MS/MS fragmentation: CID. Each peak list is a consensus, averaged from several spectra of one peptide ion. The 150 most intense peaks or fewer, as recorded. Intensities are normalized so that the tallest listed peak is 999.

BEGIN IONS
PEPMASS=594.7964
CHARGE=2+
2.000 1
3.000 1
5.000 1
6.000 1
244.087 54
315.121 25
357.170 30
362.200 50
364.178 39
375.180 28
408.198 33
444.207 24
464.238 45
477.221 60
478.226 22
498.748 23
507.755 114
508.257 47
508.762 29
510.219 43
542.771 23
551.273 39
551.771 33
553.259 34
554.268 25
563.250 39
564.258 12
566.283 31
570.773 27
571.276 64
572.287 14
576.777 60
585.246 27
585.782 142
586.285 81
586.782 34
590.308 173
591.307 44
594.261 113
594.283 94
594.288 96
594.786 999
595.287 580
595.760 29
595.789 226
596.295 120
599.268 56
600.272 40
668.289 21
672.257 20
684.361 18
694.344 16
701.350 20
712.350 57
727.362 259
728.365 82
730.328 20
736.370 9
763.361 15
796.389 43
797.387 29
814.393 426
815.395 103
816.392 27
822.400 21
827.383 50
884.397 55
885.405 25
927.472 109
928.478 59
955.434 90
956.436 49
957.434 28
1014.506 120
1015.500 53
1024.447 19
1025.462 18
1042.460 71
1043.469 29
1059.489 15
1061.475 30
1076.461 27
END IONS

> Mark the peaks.
244.087 is b3-18, 357.170 is b4-18, 362.200 is y4, 364.178 is y7(2+), 375.180 is b4, 444.207 is b5-18, 464.238 is y9(2+), 477.221 is y5, 478.226 is y5 13C, 498.748 is y10-18(2+), 507.755 is y10(2+), 508.257 is y10(2+) 13C, 508.762 is y10(2+) 13C2, 551.273 is y11(2+), 551.771 is y11(2+) 13C, 571.276 is a6, 572.287 is y6-18, 585.782 is precursor-18(2+), 586.285 is precursor-18(2+) 13C, 586.782 is precursor-18(2+) 13C2, 590.308 is y6, 591.307 is y6 13C, 594.786 is precursor(2+), 595.287 is precursor(2+) 13C, 595.789 is precursor(2+) 13C2, 596.295 is precursor(2+) 13C3, 599.268 is b6, 600.272 is b6 13C, 684.361 is a7, 694.344 is b7-18, 712.350 is b7, 727.362 is y7, 728.365 is y7 13C, 796.389 is y8-18, 797.387 is y8-18 13C, 814.393 is y8, 815.395 is y8 13C, 816.392 is y8 13C2, 827.383 is b8, 884.397 is b9, 885.405 is b9 13C, 927.472 is y9, 928.478 is y9 13C, 955.434 is b10, 956.436 is b10 13C, 957.434 is b10 13C2, 1014.506 is y10, 1015.500 is y10 13C, 1024.447 is b11-18, 1025.462 is b11-18 13C, 1042.460 is b11, 1043.469 is b11 13C

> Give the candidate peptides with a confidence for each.
1. SSSLSHLDGASK (prob. 99%)

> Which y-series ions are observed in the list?
y4, y5, y6, y7, y8, y9, y10 and y11.

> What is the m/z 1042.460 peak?
The peak at m/z 1042.460 belongs to b11, i.e. the first 11 residues (SSSLSHLDGAS), charge 1+.